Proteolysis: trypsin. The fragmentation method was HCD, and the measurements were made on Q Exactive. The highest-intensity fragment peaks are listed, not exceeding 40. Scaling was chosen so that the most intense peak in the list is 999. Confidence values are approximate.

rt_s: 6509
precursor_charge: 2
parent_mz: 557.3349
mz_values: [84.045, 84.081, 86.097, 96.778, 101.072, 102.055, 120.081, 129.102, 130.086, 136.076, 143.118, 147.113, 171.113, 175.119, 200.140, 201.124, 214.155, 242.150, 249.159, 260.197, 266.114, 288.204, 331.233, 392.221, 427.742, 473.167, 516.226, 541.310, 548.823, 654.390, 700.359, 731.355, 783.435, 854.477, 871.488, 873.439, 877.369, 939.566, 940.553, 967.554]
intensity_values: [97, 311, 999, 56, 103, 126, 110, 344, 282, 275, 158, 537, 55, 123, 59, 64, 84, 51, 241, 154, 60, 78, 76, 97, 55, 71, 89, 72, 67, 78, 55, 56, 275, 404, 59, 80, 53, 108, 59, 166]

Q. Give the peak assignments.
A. y1 +K at 147.113 | y2 +I at 260.197 | y3 +A at 331.233 | b5 at 541.310 | b6 +L at 654.390 | b7 +E at 783.435 | b7^2 at 392.221 | b8 +A at 854.477 | b8^2 at 427.742 | b9 +I at 967.554 | y1-18 at 129.102 | y1-17 at 130.086 | a9 at 939.566 | precursor-17^2 at 548.823 | imm. E-18 at 84.045 | imm. K-17 at 84.081 | imm. L/I at 86.097 | imm. E at 102.055

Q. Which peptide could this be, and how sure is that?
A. RLEAALEAIK - very high

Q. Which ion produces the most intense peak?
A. m/z 86.097, ion imm. L/I, the immonium ion of leucine or isoleucine.

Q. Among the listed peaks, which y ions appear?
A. y1, y2 and y3.

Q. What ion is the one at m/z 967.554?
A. What appears at m/z 967.554 is b9, namely the first 9 residues (RLEAALEAI), charge 1+.

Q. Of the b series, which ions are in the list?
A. b5, b6, b7, b8 and b9.